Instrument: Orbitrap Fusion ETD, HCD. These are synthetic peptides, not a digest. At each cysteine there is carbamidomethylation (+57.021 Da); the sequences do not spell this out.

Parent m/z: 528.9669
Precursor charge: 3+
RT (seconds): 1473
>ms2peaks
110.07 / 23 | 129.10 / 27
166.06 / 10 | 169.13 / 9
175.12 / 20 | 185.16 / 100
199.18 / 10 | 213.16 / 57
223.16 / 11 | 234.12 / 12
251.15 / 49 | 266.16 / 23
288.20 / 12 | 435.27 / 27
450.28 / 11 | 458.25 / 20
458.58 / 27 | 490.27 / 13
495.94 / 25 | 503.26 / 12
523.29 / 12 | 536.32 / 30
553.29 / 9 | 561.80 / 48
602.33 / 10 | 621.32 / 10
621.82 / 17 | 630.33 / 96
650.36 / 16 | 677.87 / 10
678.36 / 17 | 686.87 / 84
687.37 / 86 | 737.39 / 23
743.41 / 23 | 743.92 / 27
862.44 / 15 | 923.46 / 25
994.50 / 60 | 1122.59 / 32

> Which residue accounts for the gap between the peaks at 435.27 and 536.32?
Peak-to-peak difference 101.05; matches threonine (T), residue mass 101.05.

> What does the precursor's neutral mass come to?
By the relation M = (m/z − 1.00728) × 3, M is 1583.879 Da.

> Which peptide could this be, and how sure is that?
{"VLLHKAGESNTFIR": "99%"}

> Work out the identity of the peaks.
110.07 = Imm-H, 175.12 = y1, 185.16 = a2, 213.16 = b2, 223.16 = int LH-CO, 251.15 = int LH, 266.16 = int HK, 288.20 = y2, 435.27 = y3, 450.28 = int LHKA, 458.25 = y12(3+), 458.58 = y12(3+) M+1, 495.94 = y13(3+), 523.29 = precursor-NH3(3+), 536.32 = y4, 553.29 = y10-NH3(2+), 561.80 = y10(2+), 621.32 = y11-H2O(2+), 621.82 = y11-NH3(2+), 630.33 = y11(2+), 650.36 = y5, 677.87 = y12-H2O(2+), 678.36 = y12-NH3(2+), 686.87 = y12(2+), 687.37 = y12(2+) M+1, 737.39 = y6, 743.41 = y13(2+), 743.92 = y13(2+) M+1, 923.46 = y8, 994.50 = y9, 1122.59 = y10